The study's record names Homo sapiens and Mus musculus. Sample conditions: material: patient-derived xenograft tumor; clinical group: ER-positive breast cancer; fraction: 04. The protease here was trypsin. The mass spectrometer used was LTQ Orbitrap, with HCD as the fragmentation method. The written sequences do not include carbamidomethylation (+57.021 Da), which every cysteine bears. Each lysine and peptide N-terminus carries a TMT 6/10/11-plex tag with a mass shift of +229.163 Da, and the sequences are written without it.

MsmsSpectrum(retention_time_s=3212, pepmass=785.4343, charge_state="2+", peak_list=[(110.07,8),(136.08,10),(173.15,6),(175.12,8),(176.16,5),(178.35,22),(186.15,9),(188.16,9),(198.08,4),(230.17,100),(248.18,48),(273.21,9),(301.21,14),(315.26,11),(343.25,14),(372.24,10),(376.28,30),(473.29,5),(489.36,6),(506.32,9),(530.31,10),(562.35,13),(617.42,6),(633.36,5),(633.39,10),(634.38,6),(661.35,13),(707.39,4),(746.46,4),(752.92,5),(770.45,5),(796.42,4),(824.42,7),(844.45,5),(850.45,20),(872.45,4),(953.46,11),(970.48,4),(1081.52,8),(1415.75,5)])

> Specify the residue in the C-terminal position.
Lysine [K].

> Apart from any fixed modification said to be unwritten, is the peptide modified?
None.

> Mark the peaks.
y1 = 376.28, y2 = 489.36, y3 = 617.42, y4 = 746.46, b1 = 301.21, b2 = 372.24, b3 = 473.29, b4 = 530.31, b5 = 661.35, b6 = 824.42, b7 = 953.46, b8 = 1081.52, a1 = 273.21, a5 = 633.36, a6 = 796.42, immonium Y = 136.08, tag ion = 230.17

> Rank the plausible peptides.
#1 AATGMYEQLK: 99%